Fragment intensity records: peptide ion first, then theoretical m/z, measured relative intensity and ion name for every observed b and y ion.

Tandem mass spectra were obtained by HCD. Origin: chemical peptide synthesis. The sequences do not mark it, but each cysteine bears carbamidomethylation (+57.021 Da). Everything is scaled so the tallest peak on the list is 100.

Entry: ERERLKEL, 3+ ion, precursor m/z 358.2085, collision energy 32
  132.102 = 37.0 "y(1)"
  286.151 = 56.0 "b(2)"
  342.693 = 14.0 "b(5)^2+"
  406.741 = 100.0 "b(6)^2+"
  471.262 = 40.0 "b(7)^2+"
  684.379 = 8.0 "b(5)"

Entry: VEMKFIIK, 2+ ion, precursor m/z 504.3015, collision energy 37
  147.113 = 100.0 "y(1)"
  229.118 = 95.4 "b(2)"
  260.197 = 52.3 "y(2)"
  324.726 = 1.5 "y(5)^2+"
  360.159 = 9.2 "b(3)"
  373.281 = 29.2 "y(3)"
  390.246 = 12.3 "y(6)^2+"
  454.767 = 1.5 "y(7)^2+"
  488.254 = 12.3 "b(4)"
  520.349 = 38.5 "y(4)"
  635.322 = 43.1 "b(5)"
  648.444 = 41.5 "y(5)"
  748.406 = 26.1 "b(6)"
  779.485 = 63.1 "y(6)"
  908.527 = 44.6 "y(7)"

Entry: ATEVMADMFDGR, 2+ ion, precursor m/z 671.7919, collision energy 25
  173.092 = 13.0 "b(2)"
  232.140 = 11.0 "y(2)"
  302.135 = 33.0 "b(3)"
  347.167 = 8.0 "y(3)"
  401.203 = 32.0 "b(4)"
  471.694 = 4.0 "y(8)^2+"
  494.236 = 13.0 "y(4)"
  521.228 = 2.0 "y(9)^2+"
  532.244 = 8.0 "b(5)"
  585.750 = 4.0 "y(10)^2+"
  603.281 = 4.0 "b(6)"
  625.276 = 20.0 "y(5)"
  636.273 = 2.0 "y(11)^2+"
  718.308 = 3.0 "b(7)"
  740.303 = 43.0 "y(6)"
  811.340 = 77.0 "y(7)"
  849.348 = 1.0 "b(8)"
  942.381 = 100.0 "y(8)"
  1041.449 = 36.0 "y(9)"
  1170.492 = 16.0 "y(10)"

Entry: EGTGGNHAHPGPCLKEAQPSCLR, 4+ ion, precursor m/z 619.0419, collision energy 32
  175.119 = 4.0 "y(1)"
  187.071 = 5.0 "b(2)"
  288.203 = 1.0 "y(2)"
  316.663 = 20.0 "y(5)^2+"
  327.136 = 2.0 "b(7)^2+"
  448.234 = 5.0 "y(3)"
  486.911 = 5.0 "y(12)^3+"
  505.918 = 2.0 "y(13)^3+"
  535.266 = 11.0 "y(4)"
  538.269 = 28.0 "y(14)^3+"
  544.779 = 2.0 "y(9)^2+"
  571.930 = 3.0 "b(17)^3+"
  632.318 = 100.0 "y(5)"
  681.337 = 2.0 "y(11)^2+"
  691.335 = 1.0 "y(18)^3+"
  693.304 = 7.0 "b(14)^2+"
  710.342 = 4.0 "y(19)^3+"
  729.350 = 15.0 "y(20)^3+"
  729.863 = 13.0 "y(12)^2+"
  758.374 = 13.0 "y(13)^2+"
  760.377 = 8.0 "y(6)"
  763.032 = 9.0 "y(21)^3+"
  782.039 = 7.0 "y(22)^3+"
  806.900 = 30.0 "y(14)^2+"
  831.414 = 13.0 "y(7)"
  861.360 = 6.0 "b(9)"
  875.430 = 2.0 "y(15)^2+"
  910.948 = 2.0 "y(16)^2+"
  960.457 = 10.0 "y(8)"
  1088.552 = 3.0 "y(9)"

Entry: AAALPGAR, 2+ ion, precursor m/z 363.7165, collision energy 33
  143.081 = 47.0 "b(2)"
  175.119 = 72.0 "y(1)"
  200.619 = 16.0 "y(4)^2+"
  214.119 = 33.0 "b(3)"
  246.156 = 19.0 "y(2)"
  303.178 = 8.0 "y(3)"
  327.203 = 4.0 "b(4)"
  400.230 = 100.0 "y(4)"
  513.314 = 13.0 "y(5)"
  552.314 = 5.0 "b(7)"
  584.352 = 32.0 "y(6)"
  655.389 = 6.0 "y(7)"

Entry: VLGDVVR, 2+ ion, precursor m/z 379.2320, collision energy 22
  175.119 = 1.0 "y(1)"
  213.160 = 16.0 "b(2)"
  329.698 = 4.0 "y(6)^2+"
  373.256 = 6.0 "y(3)"
  488.283 = 3.0 "y(4)"
  545.304 = 100.0 "y(5)"
  658.388 = 24.0 "y(6)"

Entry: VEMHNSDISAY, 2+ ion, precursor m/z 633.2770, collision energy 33
  182.081 = 100.0 "y(1)"
  229.118 = 9.0 "b(2)"
  253.118 = 31.0 "y(2)"
  340.150 = 4.0 "y(3)"
  407.163 = 13.0 "b(7)^2+"
  497.218 = 17.0 "b(4)"
  507.221 = 4.0 "b(9)^2+"
  611.261 = 15.0 "b(5)"
  698.293 = 13.0 "b(6)"
  813.320 = 78.0 "b(7)"
  926.404 = 24.0 "b(8)"
  1013.436 = 11.0 "b(9)"
  1084.473 = 5.0 "b(10)"

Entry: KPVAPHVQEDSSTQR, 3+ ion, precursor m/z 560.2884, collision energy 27
  315.690 = 11.5 "b(6)^2+"
  365.224 = 7.7 "b(7)^2+"
  429.253 = 7.7 "b(8)^2+"
  493.775 = 3.8 "b(9)^2+"
  525.247 = 7.7 "y(9)^2+"
  551.288 = 3.8 "b(10)^2+"
  578.289 = 7.7 "y(5)"
  593.776 = 3.8 "y(10)^2+"
  630.372 = 11.5 "b(6)"
  642.302 = 23.1 "y(11)^2+"
  677.821 = 15.4 "y(12)^2+"
  693.316 = 7.7 "y(6)"
  727.355 = 19.2 "y(13)^2+"
  775.882 = 100.0 "y(14)^2+"
  822.359 = 15.4 "y(7)"
  950.417 = 15.4 "y(8)"

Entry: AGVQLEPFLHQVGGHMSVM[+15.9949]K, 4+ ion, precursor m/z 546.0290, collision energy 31
  129.066 = 8.0 "b(2)"
  147.113 = 8.0 "y(1)"
  228.134 = 37.0 "b(3)"
  294.148 = 11.0 "y(2)"
  356.193 = 9.0 "b(4)"
  374.678 = 5.0 "y(6)^2+"
  393.217 = 3.0 "y(3)"
  403.188 = 2.0 "y(7)^2+"
  409.530 = 4.0 "y(11)^3+"
  431.699 = 6.0 "y(8)^2+"
  447.225 = 3.0 "y(12)^3+"
  480.249 = 14.0 "y(4)"
  481.233 = 5.0 "y(9)^2+"
  496.248 = 6.0 "y(13)^3+"
  528.599 = 100.0 "y(14)^3+"
  545.263 = 6.0 "y(10)^2+"
  546.795 = 3.0 "b(10)^2+"
  571.613 = 2.0 "y(15)^3+"
  609.308 = 4.0 "y(16)^3+"
  611.289 = 12.0 "y(5)"
  613.792 = 29.0 "y(11)^2+"
  670.334 = 17.0 "y(12)^2+"
  743.868 = 12.0 "y(13)^2+"
  748.348 = 2.0 "y(6)"
  792.395 = 68.0 "y(14)^2+"
  805.370 = 2.0 "y(7)"
  856.916 = 7.0 "y(15)^2+"
  862.391 = 13.0 "y(8)"
  913.458 = 5.0 "y(16)^2+"
  961.459 = 9.0 "y(9)"
  1089.518 = 5.0 "y(10)"
  1226.577 = 2.0 "y(11)"

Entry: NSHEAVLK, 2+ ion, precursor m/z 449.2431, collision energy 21
  147.113 = 27.0 "y(1)"
  202.082 = 16.0 "b(2)"
  260.197 = 13.0 "y(2)"
  339.141 = 7.0 "b(3)"
  348.706 = 100.0 "y(6)^2+"
  359.265 = 2.0 "y(3)"
  392.222 = 40.0 "y(7)^2+"
  430.302 = 6.0 "y(4)"
  468.184 = 7.0 "b(4)"
  539.221 = 7.0 "b(5)"
  559.345 = 21.0 "y(5)"
  638.289 = 27.0 "b(6)"
  696.404 = 39.0 "y(6)"
  751.373 = 27.0 "b(7)"